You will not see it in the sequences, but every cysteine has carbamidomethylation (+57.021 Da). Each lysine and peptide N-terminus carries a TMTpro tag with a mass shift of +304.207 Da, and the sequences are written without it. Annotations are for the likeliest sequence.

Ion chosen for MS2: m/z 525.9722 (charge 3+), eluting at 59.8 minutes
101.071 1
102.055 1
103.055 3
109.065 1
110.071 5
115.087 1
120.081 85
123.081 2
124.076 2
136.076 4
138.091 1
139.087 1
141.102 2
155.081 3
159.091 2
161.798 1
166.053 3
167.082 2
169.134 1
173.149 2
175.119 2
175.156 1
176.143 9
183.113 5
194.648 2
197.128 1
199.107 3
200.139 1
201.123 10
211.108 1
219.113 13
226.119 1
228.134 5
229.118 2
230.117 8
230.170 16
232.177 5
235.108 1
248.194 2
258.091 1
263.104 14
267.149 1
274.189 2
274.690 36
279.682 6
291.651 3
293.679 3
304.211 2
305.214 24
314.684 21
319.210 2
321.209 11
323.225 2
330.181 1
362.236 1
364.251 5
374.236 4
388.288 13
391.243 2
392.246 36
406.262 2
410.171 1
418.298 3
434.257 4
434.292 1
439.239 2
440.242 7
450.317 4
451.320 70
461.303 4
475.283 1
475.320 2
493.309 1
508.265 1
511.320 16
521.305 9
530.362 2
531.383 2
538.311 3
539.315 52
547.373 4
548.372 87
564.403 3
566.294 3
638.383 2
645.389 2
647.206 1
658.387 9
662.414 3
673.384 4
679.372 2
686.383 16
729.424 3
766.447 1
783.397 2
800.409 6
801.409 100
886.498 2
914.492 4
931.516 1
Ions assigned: 451.32 y1+ +K, 548.37 y2+ +P, 274.69 y2++, 662.41 y3+ +N, 392.25 b1+ +S, 539.32 b2+ +F, 686.38 b3+ +F, 801.41 b4+ +D, 914.49 b5+ +L, 434.29 y1-NH3+, 530.36 y2-H2O+, 645.39 y3-NH3+, 521.31 b2-H2O+, 783.40 b4-H2O+, 364.25 a1+, 511.32 a2+, 658.39 a3+, 886.50 a5+, 200.14 internal LN-CO, 201.12 internal DL-CO, 228.13 internal LN, 229.12 internal DL, 235.11 internal FD-CO, 263.10 internal FD, 410.17 internal FFD, 120.08 Imm-F, 305.21 intact tag
Peptide: SFFDLNPK, probability 99%
Modifications: only the fixed ones
Elemental formula: C62[13C]14H116N12[15N]4O19
Theoretical neutral mass: 1574.8954 Da
Matched intensity: 70%
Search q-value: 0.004
Termini: one end was not made by the enzyme
Stretches of unproven order: none

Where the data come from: The sample derives from Homo sapiens. Sample conditions: strain: PC3; fraction: 18. The protease here was trypsin. Setup: Q Exactive, HCD.